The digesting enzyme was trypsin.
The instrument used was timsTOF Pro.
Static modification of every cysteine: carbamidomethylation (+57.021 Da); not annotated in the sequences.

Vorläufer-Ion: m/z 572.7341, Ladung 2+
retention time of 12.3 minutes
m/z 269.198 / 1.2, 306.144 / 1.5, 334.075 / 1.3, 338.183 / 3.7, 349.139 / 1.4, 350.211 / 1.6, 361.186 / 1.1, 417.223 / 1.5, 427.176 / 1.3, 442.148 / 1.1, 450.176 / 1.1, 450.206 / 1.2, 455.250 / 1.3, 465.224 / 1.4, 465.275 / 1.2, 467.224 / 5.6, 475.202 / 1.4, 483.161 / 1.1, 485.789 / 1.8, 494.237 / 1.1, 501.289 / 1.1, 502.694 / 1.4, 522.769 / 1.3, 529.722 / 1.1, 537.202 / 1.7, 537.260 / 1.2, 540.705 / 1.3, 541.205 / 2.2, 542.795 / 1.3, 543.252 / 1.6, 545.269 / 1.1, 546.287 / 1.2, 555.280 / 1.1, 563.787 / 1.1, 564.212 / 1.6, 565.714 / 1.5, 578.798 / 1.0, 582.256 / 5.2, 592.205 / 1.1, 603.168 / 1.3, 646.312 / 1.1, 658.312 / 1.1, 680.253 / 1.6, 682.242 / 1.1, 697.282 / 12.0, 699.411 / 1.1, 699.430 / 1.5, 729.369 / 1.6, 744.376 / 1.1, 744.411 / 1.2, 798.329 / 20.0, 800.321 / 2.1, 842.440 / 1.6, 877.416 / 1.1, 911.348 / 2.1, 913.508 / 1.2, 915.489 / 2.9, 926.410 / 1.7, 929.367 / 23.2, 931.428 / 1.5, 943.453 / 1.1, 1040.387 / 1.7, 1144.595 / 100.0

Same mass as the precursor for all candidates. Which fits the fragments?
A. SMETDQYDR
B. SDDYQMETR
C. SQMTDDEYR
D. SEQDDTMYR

SQMTDDEYR, choice C. Ion types: b and y; matched: 0 for A, 0 for B, 7 for C and 2 for D.

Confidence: firm, 99%
Annotation: y2 338.183, y5^2 349.139, y3-NH3 450.206, y3 467.224, p-NH3^2 564.212, y4 582.256, y5-NH3 680.253, y5 697.282, y6 798.329, y7-H2O 911.348, y7 929.367, y8-NH3 1040.387